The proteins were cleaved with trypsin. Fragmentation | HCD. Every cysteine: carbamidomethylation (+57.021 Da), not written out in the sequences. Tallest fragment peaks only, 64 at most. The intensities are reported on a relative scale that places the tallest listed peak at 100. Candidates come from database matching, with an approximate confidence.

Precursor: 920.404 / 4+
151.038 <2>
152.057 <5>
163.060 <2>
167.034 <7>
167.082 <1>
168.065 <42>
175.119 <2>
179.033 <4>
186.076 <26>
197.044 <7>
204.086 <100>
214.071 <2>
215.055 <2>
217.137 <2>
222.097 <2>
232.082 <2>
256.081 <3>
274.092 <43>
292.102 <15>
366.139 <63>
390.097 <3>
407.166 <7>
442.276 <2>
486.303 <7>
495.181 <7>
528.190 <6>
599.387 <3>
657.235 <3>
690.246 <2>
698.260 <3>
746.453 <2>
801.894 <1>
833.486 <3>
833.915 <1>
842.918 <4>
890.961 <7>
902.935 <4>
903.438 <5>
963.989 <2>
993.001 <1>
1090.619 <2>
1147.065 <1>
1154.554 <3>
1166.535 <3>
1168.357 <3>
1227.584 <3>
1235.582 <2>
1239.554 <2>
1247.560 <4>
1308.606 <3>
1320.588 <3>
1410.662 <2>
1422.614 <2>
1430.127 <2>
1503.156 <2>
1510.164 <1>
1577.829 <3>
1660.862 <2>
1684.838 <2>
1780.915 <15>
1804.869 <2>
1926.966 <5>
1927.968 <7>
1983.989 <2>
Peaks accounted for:
- 175.119: y1 +R
- 486.303: y4 +PTL
- 599.387: y5 +L
- 746.453: y6 +F
- 833.486: y7 +S
- 1090.619: y10 +GSL
- 217.137: a2
- 168.065: HexNAc-2H2O oxonium
- 186.076: HexNAc-H2O oxonium
- 204.086: HexNAc oxonium
- 274.092: NeuAc-H2O oxonium
- 292.102: NeuAc oxonium
- 366.139: HexHexNAc oxonium
- 528.190: Hex2HexNAc oxonium
- 657.235: HexHexNAcNeuAc oxonium
- 890.961: Y1++
- 963.989: Y1+Fuc++
- 1154.554: Y4++
- 1235.582: Y5++
- 1577.829: Y0
- 1780.915: Y1
- 1926.966: Y1+Fuc
- 1983.989: Y2
- 1927.968: Y1+Fuc isotope
Plausible peptides:
1) MIEN(HexNAc5Hex4Fuc1NeuAc1)GSLSFLPTLR - high, 90%
Mods: an N-glycan of composition HexNAc5Hex4Fuc1NeuAc1 on N4
Elemental formula: C151H248N24O78S
Theoretical neutral mass: 3677.5898 Da
Matched intensity: 76%